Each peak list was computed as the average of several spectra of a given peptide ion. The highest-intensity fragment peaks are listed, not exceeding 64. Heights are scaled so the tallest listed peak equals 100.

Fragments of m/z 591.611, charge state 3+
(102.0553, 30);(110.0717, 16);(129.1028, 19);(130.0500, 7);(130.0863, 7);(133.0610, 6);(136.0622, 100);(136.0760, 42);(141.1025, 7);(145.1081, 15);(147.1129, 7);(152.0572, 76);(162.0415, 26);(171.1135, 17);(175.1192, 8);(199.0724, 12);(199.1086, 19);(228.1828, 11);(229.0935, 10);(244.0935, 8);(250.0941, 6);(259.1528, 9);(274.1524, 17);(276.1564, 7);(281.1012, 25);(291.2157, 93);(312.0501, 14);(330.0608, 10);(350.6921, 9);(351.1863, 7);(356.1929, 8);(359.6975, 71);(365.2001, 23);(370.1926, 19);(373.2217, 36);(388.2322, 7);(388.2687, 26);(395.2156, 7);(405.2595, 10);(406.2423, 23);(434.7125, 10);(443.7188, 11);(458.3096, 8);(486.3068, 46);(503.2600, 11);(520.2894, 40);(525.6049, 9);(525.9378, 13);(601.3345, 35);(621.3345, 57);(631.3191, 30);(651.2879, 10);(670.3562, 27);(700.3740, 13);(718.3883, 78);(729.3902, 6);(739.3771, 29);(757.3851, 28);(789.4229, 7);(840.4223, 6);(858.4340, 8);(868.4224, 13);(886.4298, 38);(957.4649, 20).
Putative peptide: [iTRAQ4plex]-EVLDSS[Phospho]EAPTNDK[iTRAQ4plex] - 85%; else [iTRAQ4plex]-EVLDS[Phospho]SEAPTNDK[iTRAQ4plex] - 10%
These differ only in where the modification sits.
Mods: an iTRAQ 4-plex tag on the N-terminus, phosphorylation on S6 and an iTRAQ 4-plex tag on K13; Elemental formula: C65[13C]6H118N17[15N]2O31P; Monoisotopic mass: 1771.8121 Da
Fragment ions (top candidate): 291.22 is y1, 406.24 is y2, 520.29 is y3, 621.33 is y4, 718.39 is y5, 359.70 is y5++, 789.42 is y6, 395.22 is y6++, 274.15 is b1, 373.22 is b2, 486.31 is b3, 601.33 is b4, 388.23 is y2-H2O, 503.26 is y3-NH3, 700.37 is y5-H2O, 350.69 is y5-H2O++, 351.19 is y5-NH3++, 670.36 is b5-H2O, 757.39 is b6-H3PO4, 886.43 is b7-H3PO4, 957.46 is b8-H3PO4, 458.31 is a3, 171.11 is internal-PT-CO, 199.11 is internal-PT, 102.06 is E immonium, 145.11 is cleaved tag

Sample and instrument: The sample was sourced from Plasmodium falciparum. The method of fragmentation was HCD.